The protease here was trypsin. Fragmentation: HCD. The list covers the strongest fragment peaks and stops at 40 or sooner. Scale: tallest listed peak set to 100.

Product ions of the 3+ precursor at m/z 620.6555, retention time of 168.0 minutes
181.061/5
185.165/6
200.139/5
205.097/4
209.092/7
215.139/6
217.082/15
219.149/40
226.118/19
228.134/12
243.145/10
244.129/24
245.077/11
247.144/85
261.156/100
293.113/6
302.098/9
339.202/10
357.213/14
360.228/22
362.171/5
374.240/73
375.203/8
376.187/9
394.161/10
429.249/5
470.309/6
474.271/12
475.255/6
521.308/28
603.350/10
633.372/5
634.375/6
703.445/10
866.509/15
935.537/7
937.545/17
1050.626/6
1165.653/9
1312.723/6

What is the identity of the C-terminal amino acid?
It is arginine (R).

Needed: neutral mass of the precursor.
1858.945 Da, calculated as (m/z − 1.00728) × 3.

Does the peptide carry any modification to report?
None.

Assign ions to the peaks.
703.445 (y(6)) | 866.509 (y(7)) | 937.545 (y(8)) | 1050.626 (y(9)) | 1165.653 (y(10)) | 1312.723 (y(11)) | 245.077 (b(2)) | 302.098 (b(3)) | 200.139 (y(3)-NH3++) | 217.082 (a(2))

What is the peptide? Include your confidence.
DEGFVFDLAYTSVLKR
Reliability: high